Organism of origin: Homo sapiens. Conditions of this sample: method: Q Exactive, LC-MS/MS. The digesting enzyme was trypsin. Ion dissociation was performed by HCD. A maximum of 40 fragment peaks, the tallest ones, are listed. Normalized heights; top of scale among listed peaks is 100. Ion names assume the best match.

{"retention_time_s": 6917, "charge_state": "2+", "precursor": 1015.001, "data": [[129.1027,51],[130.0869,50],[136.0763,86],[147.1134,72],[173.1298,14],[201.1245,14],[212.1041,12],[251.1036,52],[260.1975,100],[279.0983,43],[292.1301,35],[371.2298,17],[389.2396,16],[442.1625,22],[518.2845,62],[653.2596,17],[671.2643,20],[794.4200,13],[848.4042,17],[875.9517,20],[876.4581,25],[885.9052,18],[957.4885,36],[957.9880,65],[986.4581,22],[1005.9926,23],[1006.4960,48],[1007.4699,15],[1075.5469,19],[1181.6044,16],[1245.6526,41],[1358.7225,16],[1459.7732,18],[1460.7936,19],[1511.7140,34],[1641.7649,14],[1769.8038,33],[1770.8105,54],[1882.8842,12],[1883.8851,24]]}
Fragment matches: 147.11 [y1] | 260.20 [y2] | 389.24 [y3] | 518.28 [y4] | 848.40 [y8] | 1075.55 [y10] | 1245.65 [y12] | 1358.72 [y13] | 1459.77 [y14] | 794.42 [y15^2] | 875.95 [y16^2] | 957.49 [y17^2] | 279.10 [b2] | 442.16 [b3] | 671.26 [b5] | 1181.60 [b10] | 1511.71 [b14] | 1769.80 [b16] | 1882.88 [b17] | 129.10 [y1-H2O] | 130.09 [y1-NH3] | 371.23 [y3-H2O] | 653.26 [b5-H2O] | 251.10 [a2] | 1005.99 [parent-H2O^2] | 1006.50 [parent-NH3^2] | 292.13 [internal YQ] | 136.08 [immonium Y] | 876.46 [y16^2 M+1] | 957.99 [y17^2 M+1] | 1770.81 [b16 M+1] | 1883.89 [b17 M+1]
Best hit: DYYQTLGLARGASDEEIK [0.99]
Mods: none; Elemental formula: C88H137N23O32; Theoretical neutral mass: 2027.9800 Da; Protein match: DnaJ homolog subfamily B member 1 (DNAJB1, P25685); Residues: 4-21; Species: Homo sapiens; Precursor neutral mass: 2027.987 Da